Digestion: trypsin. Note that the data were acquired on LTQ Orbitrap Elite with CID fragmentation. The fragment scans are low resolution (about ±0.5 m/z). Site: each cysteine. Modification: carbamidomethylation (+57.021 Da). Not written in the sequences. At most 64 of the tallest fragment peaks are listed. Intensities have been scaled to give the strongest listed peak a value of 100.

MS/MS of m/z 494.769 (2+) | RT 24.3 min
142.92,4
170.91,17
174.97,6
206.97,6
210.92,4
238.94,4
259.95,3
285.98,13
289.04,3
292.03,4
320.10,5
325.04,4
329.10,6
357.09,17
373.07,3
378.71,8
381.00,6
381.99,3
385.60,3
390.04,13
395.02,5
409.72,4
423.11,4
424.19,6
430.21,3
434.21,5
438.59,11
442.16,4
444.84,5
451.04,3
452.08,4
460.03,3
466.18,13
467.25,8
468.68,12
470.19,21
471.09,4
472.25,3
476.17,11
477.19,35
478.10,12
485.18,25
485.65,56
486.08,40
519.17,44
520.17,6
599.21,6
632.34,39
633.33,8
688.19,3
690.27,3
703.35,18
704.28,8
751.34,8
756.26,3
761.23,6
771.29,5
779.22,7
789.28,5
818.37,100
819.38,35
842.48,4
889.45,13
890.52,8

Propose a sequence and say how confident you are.
VADAIETAAK (confidence 0.99)

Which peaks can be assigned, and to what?
170.91: b2 | 285.98: b3 | 289.04: y3 | 329.10: a4 | 357.09: b4 | 390.04: y4 | 442.16: a5 | 452.08: b5-H2O | 470.19: b5 | 471.09: b5 isotope | 485.65: p-H2O 2+ | 519.17: y5 | 520.17: y5 isotope | 599.21: b6 | 632.34: y6 | 633.33: y6 isotope | 703.35: y7 | 704.28: y7 isotope | 771.29: b8 | 818.37: y8 | 819.38: y8 isotope | 842.48: b9 | 889.45: y9 | 890.52: y9 isotope

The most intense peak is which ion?
The ion observed at m/z 818.37 is y8. It represents the last 8 residues (DAIETAAK), charge 1+.